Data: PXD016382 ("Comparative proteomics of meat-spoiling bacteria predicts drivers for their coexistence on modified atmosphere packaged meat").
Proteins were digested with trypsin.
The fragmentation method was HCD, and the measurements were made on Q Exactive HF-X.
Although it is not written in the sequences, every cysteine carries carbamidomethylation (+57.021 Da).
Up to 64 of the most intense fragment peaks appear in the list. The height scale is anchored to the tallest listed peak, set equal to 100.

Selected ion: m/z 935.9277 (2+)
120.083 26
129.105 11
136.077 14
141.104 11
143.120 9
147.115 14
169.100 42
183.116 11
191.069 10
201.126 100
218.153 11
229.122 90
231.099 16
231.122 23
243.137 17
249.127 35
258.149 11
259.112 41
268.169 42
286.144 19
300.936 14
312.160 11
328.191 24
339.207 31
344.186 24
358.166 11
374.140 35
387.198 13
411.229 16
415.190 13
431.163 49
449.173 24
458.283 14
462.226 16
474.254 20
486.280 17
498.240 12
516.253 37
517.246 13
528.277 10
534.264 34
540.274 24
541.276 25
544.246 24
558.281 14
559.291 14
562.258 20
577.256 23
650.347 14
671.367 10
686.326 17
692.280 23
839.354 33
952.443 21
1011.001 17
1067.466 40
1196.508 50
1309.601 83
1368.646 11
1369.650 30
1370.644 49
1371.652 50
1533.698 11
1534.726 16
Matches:
  EFDGILEDLFDDDEAK | almost certain
Modified residues: none
Molecular formula: C82H119N17O33
Precursor error: +13.5 ppm
Cleavages seen: 11 of 15
Taxon: Brochothrix thermosphacta
Order taken from the database: E1-G4, D13-E14
Explained peaks: 201.126 y2-NH3, 229.122 int DL, 1309.601 y11, 1196.508 y10, 431.163 b4-H2O, 259.112 b2-H2O, 1067.466 y9, 374.140 b3-H2O, 249.127 a2, 534.264 a5, 839.354 y7, 120.083 immonium F, 449.173 b4, 544.246 b5-H2O, 692.280 y6, 577.256 y5, 952.443 y8, 562.258 b5, 286.144 int DGI, 243.137 int LE, 462.226 y4, 147.115 y1, 129.105 y1-H2O, 218.153 y2, 358.166 int LED